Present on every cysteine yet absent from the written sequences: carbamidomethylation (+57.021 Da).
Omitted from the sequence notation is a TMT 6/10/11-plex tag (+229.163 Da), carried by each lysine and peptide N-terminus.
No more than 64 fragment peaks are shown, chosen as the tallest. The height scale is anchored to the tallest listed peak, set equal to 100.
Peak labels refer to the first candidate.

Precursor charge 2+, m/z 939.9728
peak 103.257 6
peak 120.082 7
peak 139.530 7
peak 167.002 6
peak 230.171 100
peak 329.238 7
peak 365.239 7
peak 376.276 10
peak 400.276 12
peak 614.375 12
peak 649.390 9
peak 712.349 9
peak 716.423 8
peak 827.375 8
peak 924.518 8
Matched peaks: {"imm. F": 120.082, "tag ion": 230.171, "a1+": 365.239, "y1+": 376.276, "y3+": 649.390, "b4+": 712.349, "b5+": 827.375, "y5+": 924.518}
Proposed peptide: YFGDDGAFQCLK 90%
Calculated monoisotopic mass: 1877.9388 Da
Error: -4.1 ppm
Explained intensity: 73%
Taxon: Danio rerio
Measured neutral mass: 1877.931 Da
Residues whose order the peaks leave open: Y1-D4, G6-A7, F8-Q9, C10-L11

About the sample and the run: The sample under study is from Danio rerio. Sample details: material: liver; time: 21 days exposure. Enzyme: trypsin. The instrument was Q Exactive.